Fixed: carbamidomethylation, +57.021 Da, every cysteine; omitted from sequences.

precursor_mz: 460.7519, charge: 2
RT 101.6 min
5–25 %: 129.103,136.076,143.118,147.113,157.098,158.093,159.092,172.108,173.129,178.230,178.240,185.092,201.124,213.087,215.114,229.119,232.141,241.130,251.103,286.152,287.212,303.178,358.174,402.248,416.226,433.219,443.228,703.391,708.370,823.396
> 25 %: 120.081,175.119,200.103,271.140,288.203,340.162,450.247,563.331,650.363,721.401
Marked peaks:
175.12 → y1+
232.14 → y2+
303.18 → y3+
450.25 → y4+
563.33 → y5+
650.36 → y6+
721.40 → y7+
200.10 → b2+
271.14 → b3+
358.17 → b4+
158.09 → y1-NH3+
215.11 → y2-NH3+
286.15 → y3-NH3+
433.22 → y4-NH3+
703.39 → y7-H2O+
340.16 → b4-H2O+
172.11 → a2+
173.13 → internal SL-CO
201.12 → internal SL
120.08 → F immonium
Candidates, best first:
#1 (carb)-GVASLFAGR, 0.90
Modifications: carbamylation on the N-terminus | Chemical formula: C40H65N13O12 | Error: +1.8 ppm | Matched intensity: 73% | Bond coverage: 7 of 8 | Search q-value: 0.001 | Source protein: Cartilage acidic protein 1 (CRTAC1, Q9NQ79) | Location: 170-178 | Species: Homo sapiens | Observed mass: 919.489 Da | Residues the ladder does not order: G1-V2

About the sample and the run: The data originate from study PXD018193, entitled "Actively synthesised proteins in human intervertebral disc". Sample: Homo sapiens. Experimental condition: material: nucleus pulposus; treatment: ex vivo explant culture with heavy arginine and lysine in hypoxia (1% oxygen); time: 7 days; medium: arginine- and lysine-free alpha-MEM with 10% dialysed FBS, Arg6 and Lys4. The enzyme used for digestion was trypsin. The fragmentation method was HCD, and the measurements were made on Orbitrap Fusion Lumos.